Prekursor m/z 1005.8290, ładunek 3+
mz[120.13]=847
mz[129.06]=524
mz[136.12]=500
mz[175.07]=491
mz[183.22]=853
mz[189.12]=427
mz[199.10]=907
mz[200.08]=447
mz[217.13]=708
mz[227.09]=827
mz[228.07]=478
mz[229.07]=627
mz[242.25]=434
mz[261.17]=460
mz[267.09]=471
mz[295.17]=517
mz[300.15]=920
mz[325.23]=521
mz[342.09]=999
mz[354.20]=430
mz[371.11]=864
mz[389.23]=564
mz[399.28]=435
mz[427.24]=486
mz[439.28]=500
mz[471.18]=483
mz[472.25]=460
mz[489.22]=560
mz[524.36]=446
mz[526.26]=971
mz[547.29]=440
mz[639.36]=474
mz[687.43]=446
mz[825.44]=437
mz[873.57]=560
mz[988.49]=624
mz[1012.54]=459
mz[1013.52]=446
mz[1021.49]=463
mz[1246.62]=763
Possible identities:
1. DTTNGPINNILQEIDLM[Oxidation]EDYALHELK, probable
Calculated monoisotopic mass: 3014.4543 Da
Error: +3.6 ppm
Intensity explained: 35%
Backbone bonds with an ion: 7 of 25
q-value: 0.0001
Protein: Uncharacterized protein (SPN3US_0078, G5DEH1)
Position in protein: 230-255
Organism: Salmonella phage
Precursor neutral mass: 3014.465 Da
Residues the ladder does not order: D1-T2, T3-G5, P6-E18, Y20-A21, E24-K26
Interpreted peaks:
mz[120.13]=847 ?
mz[129.06]=524 y1-H2O
mz[136.12]=500 imm. Y
mz[175.07]=491 ?
mz[183.22]=853 ?
mz[189.12]=427 a2
mz[199.10]=907 b2-H2O
mz[200.08]=447 ?
mz[217.13]=708 b2
mz[227.09]=827 ?
mz[228.07]=478 ?
mz[229.07]=627 ?
mz[242.25]=434 ?
mz[261.17]=460 ?
mz[267.09]=471 ?
mz[295.17]=517 ?
mz[300.15]=920 b3-H2O
mz[325.23]=521 ?
mz[342.09]=999 ?
mz[354.20]=430 ?
mz[371.11]=864 ?
mz[389.23]=564 y3
mz[399.28]=435 ?
mz[427.24]=486 ?
mz[439.28]=500 ?
mz[471.18]=483 b5-H2O
mz[472.25]=460 ?
mz[489.22]=560 b5
mz[524.36]=446 ?
mz[526.26]=971 y4
mz[547.29]=440 ?
mz[639.36]=474 y5
mz[687.43]=446 ?
mz[825.44]=437 ?
mz[873.57]=560 y7
mz[988.49]=624 y8
mz[1012.54]=459 ?
mz[1013.52]=446 ?
mz[1021.49]=463 ?
mz[1246.62]=763 ?

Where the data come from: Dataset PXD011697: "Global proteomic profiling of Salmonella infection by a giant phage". The biological material was derived from Salmonella phage SPN3US. The sample: material: cells; medium: M9CA medium with glucose. Proteins were digested with trypsin. Mass spectrometer: Orbitrap Fusion Lumos. Fragment tolerance: 0.5 m/z.